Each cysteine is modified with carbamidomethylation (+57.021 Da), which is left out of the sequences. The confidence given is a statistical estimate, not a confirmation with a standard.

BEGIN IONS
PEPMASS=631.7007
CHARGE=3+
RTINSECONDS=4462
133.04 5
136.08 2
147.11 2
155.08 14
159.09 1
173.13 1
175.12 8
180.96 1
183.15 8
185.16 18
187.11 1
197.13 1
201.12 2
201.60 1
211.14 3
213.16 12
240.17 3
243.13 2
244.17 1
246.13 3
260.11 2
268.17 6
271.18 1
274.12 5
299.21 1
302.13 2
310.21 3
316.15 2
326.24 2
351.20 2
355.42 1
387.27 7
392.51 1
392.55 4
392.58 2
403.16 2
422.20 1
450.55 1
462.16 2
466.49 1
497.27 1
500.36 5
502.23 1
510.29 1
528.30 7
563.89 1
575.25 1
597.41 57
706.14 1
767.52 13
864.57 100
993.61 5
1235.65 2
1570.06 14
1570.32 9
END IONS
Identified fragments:
y1: 175.12
y3: 387.27
y4: 500.36
y5: 597.41
y5²⁺: 299.21
y7: 767.52
y8: 864.57
y9: 993.61
b2: 213.16
b3: 326.24
b5: 528.30
y2-NH3: 271.18
b5-H2O: 510.29
a2: 185.16
int. PG: 155.08
int. IS-CO: 173.13
int. LP-CO: 183.15
int. IS: 201.12
int. LP: 211.14
int. LE: 243.13
int. CL-CO: 246.13
int. VC: 260.11
int. PGL: 268.17
int. CL: 274.12
int. SDV: 302.13
int. PIV: 310.21
int. ISD: 316.15
int. CLE: 403.16
int. VCLE: 502.23
imm(C(cam)): 133.04
Interpretation: VIISDVCLEPGLPIVLR (99%)
Modified residues: only the fixed ones; Elemental formula: C86H149N21O24S; Calculated mass: 1892.0805 Da; Mass error: -0.1 ppm; Intensity explained: 83%; Bond coverage: 10 of 16; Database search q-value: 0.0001; Neutral mass: 1892.080 Da; Order taken from the database: V1-I2, S4-D5, V6-L8, G11-L12, V15-L16

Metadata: Species of origin: Schistosoma mansoni. Digest: trypsin.